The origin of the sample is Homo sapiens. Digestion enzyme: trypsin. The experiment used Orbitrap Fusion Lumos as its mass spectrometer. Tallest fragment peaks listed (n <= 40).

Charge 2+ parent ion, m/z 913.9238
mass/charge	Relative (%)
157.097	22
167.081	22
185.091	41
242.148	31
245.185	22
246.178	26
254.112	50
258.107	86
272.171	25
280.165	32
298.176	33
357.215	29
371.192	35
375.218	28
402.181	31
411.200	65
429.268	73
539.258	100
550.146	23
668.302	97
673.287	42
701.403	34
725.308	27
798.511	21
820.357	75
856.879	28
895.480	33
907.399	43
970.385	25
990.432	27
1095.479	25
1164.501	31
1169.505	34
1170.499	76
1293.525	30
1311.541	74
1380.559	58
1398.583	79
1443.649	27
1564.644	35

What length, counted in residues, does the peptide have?
Residue count: 17.

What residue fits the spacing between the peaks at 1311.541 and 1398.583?
The residue matching the gap of 87.042 is serine (S), residue mass 87.032.

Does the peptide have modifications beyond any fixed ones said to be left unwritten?
No.

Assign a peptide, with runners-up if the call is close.
1. TYHGDVFSTSSESPSII (99%)

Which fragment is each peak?
245.19 -> y2; 429.27 -> y4; 402.18 -> b3; 673.29 -> b6; 820.36 -> b7; 907.40 -> b8; 1095.48 -> b10; 1311.54 -> b12; 1398.58 -> b13; 990.43 -> b9-H2O; 1164.50 -> b11-H2O; 1293.53 -> b12-H2O; 1380.56 -> b13-H2O; 1564.64 -> b15-H2O; 280.17 -> internal-PSI-H2O; 298.18 -> internal-PSI

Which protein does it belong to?
Tyrosine-protein phosphatase non-receptor type 13 (PTPN13, Q12923), residues 406 to 422.

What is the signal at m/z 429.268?
The peak at m/z 429.268 is assigned to y4, which represents the last 4 residues (PSII), charge 1+.

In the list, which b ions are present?
b3, b6, b7, b8, b10, b12 and b13.

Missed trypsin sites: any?
There are none.